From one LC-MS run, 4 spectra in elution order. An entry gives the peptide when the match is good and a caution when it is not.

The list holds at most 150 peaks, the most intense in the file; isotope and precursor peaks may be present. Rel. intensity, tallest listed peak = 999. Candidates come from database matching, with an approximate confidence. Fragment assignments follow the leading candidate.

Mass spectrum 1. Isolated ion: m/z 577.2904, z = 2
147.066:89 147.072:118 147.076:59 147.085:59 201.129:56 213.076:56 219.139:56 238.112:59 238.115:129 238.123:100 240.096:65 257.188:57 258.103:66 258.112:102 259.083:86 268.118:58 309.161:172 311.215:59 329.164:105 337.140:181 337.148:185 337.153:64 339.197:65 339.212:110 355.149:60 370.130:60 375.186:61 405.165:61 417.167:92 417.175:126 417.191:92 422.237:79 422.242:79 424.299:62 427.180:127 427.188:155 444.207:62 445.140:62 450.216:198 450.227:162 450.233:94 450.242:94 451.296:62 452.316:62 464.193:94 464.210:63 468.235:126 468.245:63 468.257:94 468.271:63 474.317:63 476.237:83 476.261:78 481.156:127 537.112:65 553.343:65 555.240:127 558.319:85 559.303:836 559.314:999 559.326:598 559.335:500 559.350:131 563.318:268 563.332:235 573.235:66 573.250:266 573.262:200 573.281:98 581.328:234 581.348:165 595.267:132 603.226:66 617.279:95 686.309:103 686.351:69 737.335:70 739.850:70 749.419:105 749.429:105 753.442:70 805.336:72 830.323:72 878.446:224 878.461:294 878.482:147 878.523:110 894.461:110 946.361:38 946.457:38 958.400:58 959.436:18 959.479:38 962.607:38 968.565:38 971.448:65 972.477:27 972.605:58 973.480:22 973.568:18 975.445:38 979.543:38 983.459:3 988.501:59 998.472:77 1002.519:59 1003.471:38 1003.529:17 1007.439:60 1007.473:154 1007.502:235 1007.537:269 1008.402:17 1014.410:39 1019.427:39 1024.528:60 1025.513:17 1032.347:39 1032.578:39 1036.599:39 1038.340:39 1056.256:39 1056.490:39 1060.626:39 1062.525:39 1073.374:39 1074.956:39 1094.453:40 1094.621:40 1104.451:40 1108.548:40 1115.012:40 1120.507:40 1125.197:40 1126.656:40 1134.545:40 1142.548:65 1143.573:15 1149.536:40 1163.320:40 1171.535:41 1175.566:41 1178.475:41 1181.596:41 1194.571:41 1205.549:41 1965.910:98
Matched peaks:
147.076	y1
258.112	y2-H2O
337.153	b4-H2O
405.165	y3
450.233	b5-H2O
468.245	b5
555.240	y5-H2O
563.318	b6-H2O
573.250	y5
581.328	b6
749.419	b8
878.461	b9
1007.502	b10
1024.528	y10
Assignment: EPGAILPAEEQ
Reliability: 0.95
Alternative assignments: nothing close

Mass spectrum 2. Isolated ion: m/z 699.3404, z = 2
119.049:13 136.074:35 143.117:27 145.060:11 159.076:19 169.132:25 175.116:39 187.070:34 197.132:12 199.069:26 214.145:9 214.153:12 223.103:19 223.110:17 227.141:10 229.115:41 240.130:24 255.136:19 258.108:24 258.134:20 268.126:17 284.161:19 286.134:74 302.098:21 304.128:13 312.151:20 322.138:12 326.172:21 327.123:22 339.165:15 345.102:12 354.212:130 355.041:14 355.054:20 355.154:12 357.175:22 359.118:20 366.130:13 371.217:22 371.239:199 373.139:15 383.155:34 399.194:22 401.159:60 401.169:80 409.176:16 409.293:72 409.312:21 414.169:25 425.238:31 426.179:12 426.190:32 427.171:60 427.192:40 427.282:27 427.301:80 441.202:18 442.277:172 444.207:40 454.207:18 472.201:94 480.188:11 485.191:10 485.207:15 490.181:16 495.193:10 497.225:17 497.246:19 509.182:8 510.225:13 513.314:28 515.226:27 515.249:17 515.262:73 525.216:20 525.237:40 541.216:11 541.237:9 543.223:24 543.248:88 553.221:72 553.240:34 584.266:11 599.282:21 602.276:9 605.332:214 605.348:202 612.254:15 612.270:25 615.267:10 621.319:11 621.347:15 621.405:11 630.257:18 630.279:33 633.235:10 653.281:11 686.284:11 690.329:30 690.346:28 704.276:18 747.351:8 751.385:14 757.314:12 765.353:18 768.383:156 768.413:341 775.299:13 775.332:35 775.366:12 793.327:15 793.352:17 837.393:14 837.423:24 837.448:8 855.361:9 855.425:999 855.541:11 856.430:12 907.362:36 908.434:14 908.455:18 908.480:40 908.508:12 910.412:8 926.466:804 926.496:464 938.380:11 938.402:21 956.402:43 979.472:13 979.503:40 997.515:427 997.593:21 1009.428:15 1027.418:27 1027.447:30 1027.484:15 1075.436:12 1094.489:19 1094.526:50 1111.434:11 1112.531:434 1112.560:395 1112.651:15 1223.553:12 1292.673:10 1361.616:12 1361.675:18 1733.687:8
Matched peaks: none made
Assignment: unassigned

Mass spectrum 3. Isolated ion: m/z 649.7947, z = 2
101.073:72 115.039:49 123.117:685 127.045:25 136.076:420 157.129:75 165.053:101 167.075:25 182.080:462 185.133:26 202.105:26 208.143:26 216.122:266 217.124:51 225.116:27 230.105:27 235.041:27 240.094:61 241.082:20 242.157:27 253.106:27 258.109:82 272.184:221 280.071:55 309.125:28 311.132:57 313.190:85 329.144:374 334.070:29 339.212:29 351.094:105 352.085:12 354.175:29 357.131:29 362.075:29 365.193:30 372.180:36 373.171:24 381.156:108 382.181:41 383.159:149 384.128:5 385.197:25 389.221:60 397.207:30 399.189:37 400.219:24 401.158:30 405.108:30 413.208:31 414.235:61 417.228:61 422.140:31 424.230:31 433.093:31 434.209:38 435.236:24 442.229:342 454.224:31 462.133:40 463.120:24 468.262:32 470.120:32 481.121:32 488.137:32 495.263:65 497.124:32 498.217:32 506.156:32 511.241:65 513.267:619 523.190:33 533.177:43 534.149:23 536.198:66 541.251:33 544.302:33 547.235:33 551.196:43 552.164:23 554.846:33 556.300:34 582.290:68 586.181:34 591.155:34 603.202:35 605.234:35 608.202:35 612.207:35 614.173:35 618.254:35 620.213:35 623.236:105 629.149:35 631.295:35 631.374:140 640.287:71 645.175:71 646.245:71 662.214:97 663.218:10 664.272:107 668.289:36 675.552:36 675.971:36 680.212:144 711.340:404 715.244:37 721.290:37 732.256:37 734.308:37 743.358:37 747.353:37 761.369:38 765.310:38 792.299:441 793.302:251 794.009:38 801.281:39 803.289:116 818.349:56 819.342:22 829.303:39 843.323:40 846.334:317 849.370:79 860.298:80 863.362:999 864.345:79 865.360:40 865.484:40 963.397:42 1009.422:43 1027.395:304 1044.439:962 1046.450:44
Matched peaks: none made
Assignment: no peptide assigned

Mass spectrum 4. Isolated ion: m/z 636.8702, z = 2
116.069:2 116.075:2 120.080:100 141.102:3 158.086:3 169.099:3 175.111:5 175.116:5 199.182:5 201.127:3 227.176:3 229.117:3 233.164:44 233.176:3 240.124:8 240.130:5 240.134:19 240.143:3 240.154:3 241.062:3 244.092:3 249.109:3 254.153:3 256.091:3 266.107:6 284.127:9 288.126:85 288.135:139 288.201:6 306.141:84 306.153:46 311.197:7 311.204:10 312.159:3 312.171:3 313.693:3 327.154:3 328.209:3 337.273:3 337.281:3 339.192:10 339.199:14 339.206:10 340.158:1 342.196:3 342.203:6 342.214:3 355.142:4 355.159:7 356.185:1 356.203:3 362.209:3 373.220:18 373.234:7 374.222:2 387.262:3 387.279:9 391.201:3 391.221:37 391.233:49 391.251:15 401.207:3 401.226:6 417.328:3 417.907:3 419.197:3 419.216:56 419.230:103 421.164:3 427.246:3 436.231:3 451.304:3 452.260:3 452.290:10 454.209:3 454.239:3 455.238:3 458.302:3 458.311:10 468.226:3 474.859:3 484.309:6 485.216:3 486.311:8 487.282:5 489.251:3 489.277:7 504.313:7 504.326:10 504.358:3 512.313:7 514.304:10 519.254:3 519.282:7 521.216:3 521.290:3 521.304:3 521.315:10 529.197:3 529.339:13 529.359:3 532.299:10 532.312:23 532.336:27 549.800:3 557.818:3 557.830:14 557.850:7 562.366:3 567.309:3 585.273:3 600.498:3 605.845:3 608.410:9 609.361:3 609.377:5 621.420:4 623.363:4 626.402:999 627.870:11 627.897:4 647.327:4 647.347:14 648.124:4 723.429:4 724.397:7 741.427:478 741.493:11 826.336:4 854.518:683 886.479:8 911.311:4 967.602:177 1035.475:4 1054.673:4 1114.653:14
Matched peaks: none made
Assignment: no confident match

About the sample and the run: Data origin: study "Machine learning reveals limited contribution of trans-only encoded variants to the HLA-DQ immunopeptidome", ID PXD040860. The sample originates from Homo sapiens. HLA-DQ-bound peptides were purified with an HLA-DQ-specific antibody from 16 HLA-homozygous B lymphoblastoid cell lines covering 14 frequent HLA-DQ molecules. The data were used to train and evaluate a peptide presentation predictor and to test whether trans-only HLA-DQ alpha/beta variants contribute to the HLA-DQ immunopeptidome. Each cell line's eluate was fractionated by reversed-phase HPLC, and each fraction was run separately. The analysis was done without digesting the sample with a protease. For these measurements the instrument was TripleTOF 5600.